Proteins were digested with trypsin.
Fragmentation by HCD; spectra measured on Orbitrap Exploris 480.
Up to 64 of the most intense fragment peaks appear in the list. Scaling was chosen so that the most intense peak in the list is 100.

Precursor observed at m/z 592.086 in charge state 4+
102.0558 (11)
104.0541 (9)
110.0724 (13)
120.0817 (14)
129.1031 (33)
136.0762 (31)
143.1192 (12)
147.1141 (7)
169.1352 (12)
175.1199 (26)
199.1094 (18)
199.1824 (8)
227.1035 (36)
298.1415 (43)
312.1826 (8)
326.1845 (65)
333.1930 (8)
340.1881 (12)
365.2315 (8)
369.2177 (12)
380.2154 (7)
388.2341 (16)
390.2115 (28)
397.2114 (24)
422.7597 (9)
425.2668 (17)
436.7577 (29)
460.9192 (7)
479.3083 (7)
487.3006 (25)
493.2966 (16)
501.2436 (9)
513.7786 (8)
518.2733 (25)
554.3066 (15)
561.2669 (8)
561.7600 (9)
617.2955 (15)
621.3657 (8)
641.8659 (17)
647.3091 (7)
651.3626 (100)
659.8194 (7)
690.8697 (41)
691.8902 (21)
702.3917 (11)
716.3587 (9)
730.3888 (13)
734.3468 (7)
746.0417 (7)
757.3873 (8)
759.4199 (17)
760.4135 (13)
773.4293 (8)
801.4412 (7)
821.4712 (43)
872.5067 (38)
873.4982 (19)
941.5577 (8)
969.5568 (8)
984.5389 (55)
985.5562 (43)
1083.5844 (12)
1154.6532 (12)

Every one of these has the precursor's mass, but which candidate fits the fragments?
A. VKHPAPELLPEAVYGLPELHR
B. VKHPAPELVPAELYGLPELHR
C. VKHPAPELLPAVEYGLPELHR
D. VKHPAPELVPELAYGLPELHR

Option A.

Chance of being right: 0.99
Assigned peaks:
* 102.0558 = immonium E
* 110.0724 = immonium H
* 136.0762 = immonium Y
* 175.1199 = y1
* 199.1094 = internal PE-CO
* 227.1035 = internal PE
* 298.1415 = internal APE
* 312.1826 = y2
* 326.1845 = y5^2
* 340.1881 = internal PEL
* 365.2315 = b3
* 380.2154 = b7^2
* 397.2114 = internal PEAV
* 425.2668 = y3
* 436.7577 = b8^2
* 460.9192 = y12^3
* 493.2966 = b9^2
* 554.3066 = y4
* 617.2955 = internal PEAVYG
* 621.3657 = internal PAPELL
* 641.8659 = b12^2
* 651.3626 = y5
* 690.8697 = y12^2
* 759.4199 = b7
* 801.4412 = b15^2
* 821.4712 = y7
* 872.5067 = b8
* 984.5389 = y8
* 1083.5844 = y9
* 1154.6532 = y10